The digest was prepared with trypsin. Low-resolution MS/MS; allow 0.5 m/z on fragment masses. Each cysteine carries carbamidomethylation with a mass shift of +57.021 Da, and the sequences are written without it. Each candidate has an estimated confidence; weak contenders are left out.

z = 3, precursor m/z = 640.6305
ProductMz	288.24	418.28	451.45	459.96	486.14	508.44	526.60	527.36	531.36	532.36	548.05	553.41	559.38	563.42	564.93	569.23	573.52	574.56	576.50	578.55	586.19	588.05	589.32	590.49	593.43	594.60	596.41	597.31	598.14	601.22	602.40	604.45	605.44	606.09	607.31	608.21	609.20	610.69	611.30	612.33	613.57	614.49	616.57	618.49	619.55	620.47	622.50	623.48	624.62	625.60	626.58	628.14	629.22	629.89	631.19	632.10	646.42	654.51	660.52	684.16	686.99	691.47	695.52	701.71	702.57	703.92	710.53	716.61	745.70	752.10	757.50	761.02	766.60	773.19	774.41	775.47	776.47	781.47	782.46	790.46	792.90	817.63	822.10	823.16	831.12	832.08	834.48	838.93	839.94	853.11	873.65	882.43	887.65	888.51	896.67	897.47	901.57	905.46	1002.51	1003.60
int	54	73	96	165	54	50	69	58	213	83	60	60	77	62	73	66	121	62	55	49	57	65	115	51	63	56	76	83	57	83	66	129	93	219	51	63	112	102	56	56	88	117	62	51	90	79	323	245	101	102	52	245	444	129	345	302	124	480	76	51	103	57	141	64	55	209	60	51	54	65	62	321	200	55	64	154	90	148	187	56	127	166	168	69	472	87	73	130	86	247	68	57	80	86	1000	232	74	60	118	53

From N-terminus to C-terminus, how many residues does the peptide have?
Number of residues: 15.

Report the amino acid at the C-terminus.
Arginine, R.

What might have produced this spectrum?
{"KMEEREDNLEDLNER": "99%"}

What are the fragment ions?
y3+ at 418.28; y4+ at 531.36; y5+ at 646.42; y6+ at 775.47; y7+ at 888.51; y8+ at 1002.51; y12++ at 766.60; y13++ at 831.12; y14++ at 896.67; b7++ at 459.96; b9++ at 573.52; b11++ at 695.52; y4+ M+1 at 532.36; y6+ M+1 at 776.47; y8+ M+1 at 1003.60

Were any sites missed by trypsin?
2, after K1 and R5.

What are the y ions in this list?
y3, y4, y5, y6, y7, y8, y12, y13 and y14.

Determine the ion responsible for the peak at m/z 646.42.
m/z 646.42 corresponds to y5+, i.e. the last 5 residues (DLNER), charge 1+.